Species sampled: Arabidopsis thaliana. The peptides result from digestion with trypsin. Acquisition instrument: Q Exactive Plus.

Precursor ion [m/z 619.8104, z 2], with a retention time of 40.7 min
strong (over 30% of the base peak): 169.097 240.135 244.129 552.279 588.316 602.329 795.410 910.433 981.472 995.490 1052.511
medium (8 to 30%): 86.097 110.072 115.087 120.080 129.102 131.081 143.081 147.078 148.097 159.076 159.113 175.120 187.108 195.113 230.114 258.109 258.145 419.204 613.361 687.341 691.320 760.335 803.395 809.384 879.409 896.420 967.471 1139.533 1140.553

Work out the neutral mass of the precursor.
Subtract 1.00728 from the m/z and multiply the result by 2: 1237.606 Da.

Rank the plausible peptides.
VSAAN[Deamidated]SRPPNPQ
Certainty: 99%

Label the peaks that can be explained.
* 244.129 = y2
* 910.433 = y8
* 995.490 = b10
* 240.135 = b3-H2O
* 1052.511 = y10
* 981.472 = y9
* 552.279 = y5
* 169.097 = b2-H2O
* 795.410 = y7
* 687.341 = b7
* 187.108 = b2
* 159.113 = a2
* 1139.533 = y11
* 147.078 = y1
* 159.076 = SA internal
* 143.081 = AA internal
* 258.145 = b3
* 230.114 = SAA internal
* 258.109 = AAN[Deamidated] internal
* 115.087 = AA-CO internal
* 195.113 = PP internal
* 131.081 = SA-CO internal

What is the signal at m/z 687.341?
That's b7 at m/z 687.341, in other words the first 7 residues (VSAANSR), charge 1+.

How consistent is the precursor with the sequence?
A theoretical m/z of 619.8098 puts the error at +0.9 ppm.

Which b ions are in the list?
b2, b3, b7 and b10.

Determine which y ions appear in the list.
y1, y2, y5, y7, y8, y9, y10 and y11.